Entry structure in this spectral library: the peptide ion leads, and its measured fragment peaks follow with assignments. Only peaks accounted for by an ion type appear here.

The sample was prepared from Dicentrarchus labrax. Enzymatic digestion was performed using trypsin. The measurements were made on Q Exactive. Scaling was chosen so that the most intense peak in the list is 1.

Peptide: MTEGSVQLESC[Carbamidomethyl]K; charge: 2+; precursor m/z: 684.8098
101.071 (int. 0.11) = imm Q
102.055 (int. 0.21) = imm E
104.053 (int. 0.91) = imm M
129.102 (int. 0.24) = y1-H2O
130.086 (int. 0.15) = y1-NH3
147.113 (int. 0.28) = y1
169.061 (int. 0.07) = internal-EG-H2O
187.071 (int. 0.09) = internal-EG
189.087 (int. 0.07) = internal-ES-CO
200.140 (int. 0.05) = internal-VQ-CO
203.103 (int. 0.33) = internal-TE-CO
205.101 (int. 0.95) = a2
213.087 (int. 0.18) = internal-TE-H2O
215.085 (int. 0.81) = b2-H2O
217.082 (int. 0.08) = internal-ES
228.134 (int. 0.16) = internal-VQ
231.098 (int. 0.16) = internal-TE
233.096 (int. 0.58) = b2
242.150 (int. 0.75) = internal-QL
248.070 (int. 0.09) = internal-SC[Carbamidomethyl]
288.119 (int. 0.17) = internal-TEG
289.133 (int. 0.06) = y2-H2O
290.116 (int. 0.09) = y2-NH3
307.144 (int. 0.38) = y2
315.167 (int. 0.07) = internal-SVQ
344.128 (int. 0.34) = b3-H2O
362.138 (int. 0.06) = b3
372.188 (int. 0.14) = internal-GSVQ
375.151 (int. 0.07) = internal-TEGS
376.166 (int. 0.08) = y3-H2O
394.176 (int. 1.00) = y3
488.180 (int. 0.09) = b5-H2O
505.209 (int. 0.25) = y4-H2O
523.218 (int. 0.63) = y4
610.290 (int. 0.06) = y11-H2O²⁺
636.302 (int. 0.83) = y5
715.308 (int. 0.07) = b7-H2O
746.351 (int. 0.16) = y6-H2O
747.335 (int. 0.57) = y6-NH3
764.359 (int. 0.53) = y6
863.430 (int. 0.44) = y7
950.459 (int. 0.23) = y8
1007.483 (int. 0.91) = y9
1118.511 (int. 0.23) = y10-H2O
1136.523 (int. 0.52) = y10
1237.566 (int. 0.21) = y11
Certainty: confident, 99%

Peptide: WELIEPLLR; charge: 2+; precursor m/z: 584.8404
84.045 (int. 0.12) = imm E-H2O
86.097 (int. 1.00) = imm L/I
102.055 (int. 0.08) = imm E
158.092 (int. 0.05) = y1-NH3
159.092 (int. 0.75) = imm W
175.119 (int. 0.26) = y1
183.150 (int. 0.04) = internal-PL-CO
199.181 (int. 0.14) = internal-LI-CO
211.144 (int. 0.10) = internal-PL
227.175 (int. 0.04) = internal-LI
243.134 (int. 0.04) = internal-EL
288.134 (int. 0.27) = a2
288.203 (int. 0.07) = y2
316.129 (int. 0.66) = b2
324.229 (int. 0.05) = internal-PLL
429.213 (int. 0.17) = b3
481.312 (int. 0.09) = y4-NH3
498.340 (int. 0.82) = y4
609.372 (int. 0.11) = y5-H2O
627.382 (int. 0.43) = y5
740.465 (int. 0.52) = y6
853.550 (int. 0.86) = y7
964.581 (int. 0.08) = y8-H2O
982.592 (int. 0.22) = y8
Certainty: confident, 99%

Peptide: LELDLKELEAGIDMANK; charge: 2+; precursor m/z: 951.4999
147.113 (int. 0.22) = y1
171.113 (int. 0.09) = internal-GI
201.123 (int. 0.06) = internal-LD-CO
215.139 (int. 0.46) = a2
225.124 (int. 0.08) = b2-H2O
229.118 (int. 0.17) = internal-LD
242.150 (int. 0.08) = internal-AGI
242.186 (int. 0.15) = internal-LK
243.134 (int. 1.00) = b2
243.145 (int. 0.12) = y2-H2O
244.129 (int. 0.12) = y2-NH3
261.156 (int. 0.58) = y2
286.140 (int. 0.11) = internal-GID
315.167 (int. 0.07) = y3-NH3
332.193 (int. 0.29) = y3
340.150 (int. 0.16) = internal-ELD-H2O
342.202 (int. 0.17) = internal-LDL
356.218 (int. 0.14) = b3
357.177 (int. 0.08) = internal-AGID
358.161 (int. 0.17) = internal-ELD
371.228 (int. 0.07) = internal-LKE
453.235 (int. 0.09) = b4-H2O
463.234 (int. 0.49) = y4
471.245 (int. 0.68) = b4
556.335 (int. 0.14) = a5
578.261 (int. 0.45) = y5
584.330 (int. 0.18) = b5
659.837 (int. 0.11) = y12²⁺
691.339 (int. 0.06) = y6
712.424 (int. 0.14) = b6
716.377 (int. 0.05) = y13²⁺
720.385 (int. 0.07) = b13²⁺
748.366 (int. 0.39) = y7
773.894 (int. 0.06) = y14²⁺
819.402 (int. 0.39) = y8
823.458 (int. 0.15) = b7-H2O
830.438 (int. 0.09) = y15²⁺
841.465 (int. 0.37) = b7
894.954 (int. 0.06) = y16²⁺
930.433 (int. 0.06) = y9-H2O
931.429 (int. 0.07) = y9-H2O+i
936.544 (int. 0.07) = b8-H2O
942.490 (int. 0.09) = parent-H2O²⁺
948.449 (int. 0.32) = y9
954.552 (int. 0.12) = b8
1061.529 (int. 0.54) = y10
1083.593 (int. 0.09) = b9
1172.566 (int. 0.13) = y11-H2O
1190.572 (int. 0.75) = y11
1211.656 (int. 0.07) = b11
1212.660 (int. 0.08) = b11+i
1318.664 (int. 0.36) = y12
1324.734 (int. 0.11) = b12
1431.749 (int. 0.13) = y13
1439.766 (int. 0.09) = b13
1440.763 (int. 0.11) = b13+i
1641.841 (int. 0.07) = b15
Certainty: confident, 99%

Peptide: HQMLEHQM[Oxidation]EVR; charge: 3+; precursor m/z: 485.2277
101.072 (int. 0.06) = imm Q
110.072 (int. 1.00) = imm H
175.119 (int. 0.10) = y1
249.099 (int. 0.12) = b2-NH3
260.107 (int. 0.04) = internal-QM
266.126 (int. 0.14) = b2
274.188 (int. 0.17) = y2
388.679 (int. 0.03) = b6²⁺
397.167 (int. 0.05) = b3
452.709 (int. 0.04) = b7²⁺
614.328 (int. 0.16) = y5-CH4SO
639.297 (int. 0.13) = b5
650.297 (int. 0.03) = y10-NH3²⁺
678.324 (int. 0.04) = y5
751.385 (int. 0.07) = y6-CH4SO
880.426 (int. 0.06) = y7-CH4SO
993.511 (int. 0.04) = y8-CH4SO
Certainty: confident, 99%

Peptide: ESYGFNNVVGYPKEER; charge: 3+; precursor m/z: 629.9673
136.076 (int. 1.00) = imm Y
157.097 (int. 0.02) = internal-VG
175.119 (int. 0.09) = y1
177.102 (int. 0.08) = internal-GF-CO
186.124 (int. 0.05) = internal-NV-CO
189.087 (int. 0.08) = a2
193.097 (int. 0.05) = internal-YG-CO
199.072 (int. 0.09) = b2-H2O
201.098 (int. 0.02) = internal-NN-CO
205.097 (int. 0.05) = internal-GF
214.119 (int. 0.04) = internal-NV
217.082 (int. 0.04) = b2
221.092 (int. 0.03) = internal-YG
226.155 (int. 0.02) = internal-PK
229.093 (int. 0.14) = internal-NN
262.118 (int. 0.05) = internal-FN
304.161 (int. 0.12) = y2
319.140 (int. 0.02) = internal-GFN
328.162 (int. 0.13) = internal-NNV
329.680 (int. 0.07) = y5²⁺
362.135 (int. 0.09) = b3-H2O
376.161 (int. 0.05) = internal-FNN
419.155 (int. 0.08) = b4-H2O
433.180 (int. 0.02) = internal-GFNN
433.205 (int. 0.04) = y3
439.721 (int. 0.02) = y7²⁺
475.230 (int. 0.02) = internal-FNNV
489.256 (int. 0.06) = y8²⁺
538.790 (int. 0.02) = y9²⁺
561.300 (int. 0.03) = y4
595.811 (int. 0.02) = y10²⁺
596.314 (int. 0.03) = y10²⁺+i
641.325 (int. 0.03) = y5-NH3
644.321 (int. 0.02) = y11-NH3²⁺
652.834 (int. 0.10) = y11²⁺
658.352 (int. 0.35) = y5
754.878 (int. 0.06) = y13²⁺
803.403 (int. 0.04) = y6-H2O
821.414 (int. 0.08) = y6
878.437 (int. 0.52) = y7
977.505 (int. 0.54) = y8
1076.575 (int. 0.07) = y9
1190.618 (int. 0.03) = y10
Certainty: confident, 99%